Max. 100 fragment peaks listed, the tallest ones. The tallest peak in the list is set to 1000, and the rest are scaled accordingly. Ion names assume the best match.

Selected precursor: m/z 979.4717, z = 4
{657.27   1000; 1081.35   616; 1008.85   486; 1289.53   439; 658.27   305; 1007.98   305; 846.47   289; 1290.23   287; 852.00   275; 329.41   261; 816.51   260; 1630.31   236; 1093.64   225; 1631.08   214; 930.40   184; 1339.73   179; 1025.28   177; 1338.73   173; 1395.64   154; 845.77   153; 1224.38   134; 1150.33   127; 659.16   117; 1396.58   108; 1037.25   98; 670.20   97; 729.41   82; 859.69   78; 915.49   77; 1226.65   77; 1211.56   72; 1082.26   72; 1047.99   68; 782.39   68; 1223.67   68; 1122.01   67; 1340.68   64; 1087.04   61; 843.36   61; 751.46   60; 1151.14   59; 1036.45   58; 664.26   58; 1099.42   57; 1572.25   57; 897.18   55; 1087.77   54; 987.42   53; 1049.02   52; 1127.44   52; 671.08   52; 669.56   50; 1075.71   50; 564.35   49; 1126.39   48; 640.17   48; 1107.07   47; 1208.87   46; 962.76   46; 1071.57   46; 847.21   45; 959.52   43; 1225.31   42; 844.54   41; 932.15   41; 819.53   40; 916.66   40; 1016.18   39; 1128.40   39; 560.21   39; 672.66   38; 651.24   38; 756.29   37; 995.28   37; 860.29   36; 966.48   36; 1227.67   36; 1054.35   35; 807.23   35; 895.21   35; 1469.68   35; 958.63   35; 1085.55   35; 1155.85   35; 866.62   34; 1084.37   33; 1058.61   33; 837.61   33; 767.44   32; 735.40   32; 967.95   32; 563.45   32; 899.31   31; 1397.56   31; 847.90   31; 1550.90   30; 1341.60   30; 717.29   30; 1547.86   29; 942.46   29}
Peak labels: {"y4": 560.21, "y5 +P": 657.27, "y5^2+": 329.41, "y6 +V": 756.29, "y7 +S": 843.36, "y11": 1338.73, "y11^2+": 670.20, "y12 +M": 1469.68, "b4": 729.41, "b12^2+": 845.77, "b14^2+ +PA": 930.40, "b16^2+ +GV": 1007.98, "b20^2+": 1150.33, "b22^2+ +FM": 1289.53, "b24^2+ +PD": 1395.64, "y5 13C": 658.27, "y7 13C": 844.54, "y11 13C": 1339.73}
Top hit: [+229.1629]-ETLRPC[+57.0215]PSNYDQPAGVGIGGFMPDPWSVPC[+57.0215]QPR - 90%
Modifications: a TMT 6/10/11-plex tag on the N-terminus, carbamidomethylation on C6 and carbamidomethylation on C30
Calculated mass: 3913.8541 Da
Mass error: +0.9 ppm
Backbone bonds with an ion: 12 of 32
Protein: Uncharacterized protein (PAPYR_7724, A0ABQ8UCA6)
Position in protein: 165-197
Organism: Paratrimastix pyriformis
Neutral mass: 3913.858 Da
Residues whose order the peaks leave open: E1-R4, P5-Q12, P13-A14, G15-V16, G17-G20, P23-D24, P25-W26, C30-R33

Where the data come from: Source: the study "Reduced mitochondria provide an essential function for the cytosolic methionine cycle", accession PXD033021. The sample is from Paratrimastix pyriformis. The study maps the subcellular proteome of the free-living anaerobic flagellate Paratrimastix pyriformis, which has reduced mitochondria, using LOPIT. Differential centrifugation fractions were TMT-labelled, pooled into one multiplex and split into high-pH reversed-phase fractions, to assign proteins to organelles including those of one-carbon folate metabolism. The sample: material: cells; tmt channels: differential centrifugation subcellular fractions (LOPIT). Digest: trypsin. Fragmentation: CID; instrument: Orbitrap Fusion. Fragment m/z values are accurate only to about 0.5.